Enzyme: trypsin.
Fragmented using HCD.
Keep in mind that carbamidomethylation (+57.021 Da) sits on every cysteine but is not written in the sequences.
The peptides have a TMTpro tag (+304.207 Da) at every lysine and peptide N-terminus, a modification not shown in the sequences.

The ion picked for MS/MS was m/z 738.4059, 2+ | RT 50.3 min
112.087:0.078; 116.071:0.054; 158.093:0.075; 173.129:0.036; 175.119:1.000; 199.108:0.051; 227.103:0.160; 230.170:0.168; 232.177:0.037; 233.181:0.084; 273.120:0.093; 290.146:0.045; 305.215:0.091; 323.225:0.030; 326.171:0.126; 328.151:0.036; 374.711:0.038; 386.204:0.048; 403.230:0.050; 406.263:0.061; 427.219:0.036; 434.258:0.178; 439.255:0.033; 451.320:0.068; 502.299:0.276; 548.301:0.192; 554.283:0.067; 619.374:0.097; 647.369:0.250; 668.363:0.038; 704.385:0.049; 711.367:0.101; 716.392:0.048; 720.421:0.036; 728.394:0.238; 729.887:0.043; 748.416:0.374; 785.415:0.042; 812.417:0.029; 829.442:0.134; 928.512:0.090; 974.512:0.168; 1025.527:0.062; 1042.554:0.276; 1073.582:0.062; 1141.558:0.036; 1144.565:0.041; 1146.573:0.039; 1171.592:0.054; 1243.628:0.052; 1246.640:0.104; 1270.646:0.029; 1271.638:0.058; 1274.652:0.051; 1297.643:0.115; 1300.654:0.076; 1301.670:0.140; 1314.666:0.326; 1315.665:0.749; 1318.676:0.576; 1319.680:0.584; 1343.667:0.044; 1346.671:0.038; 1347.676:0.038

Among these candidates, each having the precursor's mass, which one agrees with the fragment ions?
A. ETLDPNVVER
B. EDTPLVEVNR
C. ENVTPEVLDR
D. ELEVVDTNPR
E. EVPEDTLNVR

It's C: ENVTPEVLDR. Compare the matched b and y ions: 8 for A, 4 for B, 14 for C, 4 for D and 4 for E.

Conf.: high
Ion assignments: 175.119 y(1), 290.146 y(2), 403.230 y(3), 502.299 y(4), 728.394 y(6), 829.442 y(7), 928.512 y(8), 1042.554 y(9), 434.258 b(1), 548.301 b(2), 647.369 b(3), 748.416 b(4), 974.512 b(6), 1073.582 b(7), 158.093 y(1)-NH3, 273.120 y(2)-NH3, 386.204 y(3)-NH3, 711.367 y(6)-NH3, 812.417 y(7)-NH3, 1025.527 y(9)-NH3, 406.263 a(1), 619.374 a(3), 720.421 a(4), 729.887 precursor-NH3 2+, 199.108 int(TP), 227.103 int(PE), 326.171 int(PEV), 328.151 int(TPE), 427.219 int(VTPE), 439.255 int(PEVL), 554.283 int(PEVLD), 112.087 immonium R-NH3, 305.215 tag ion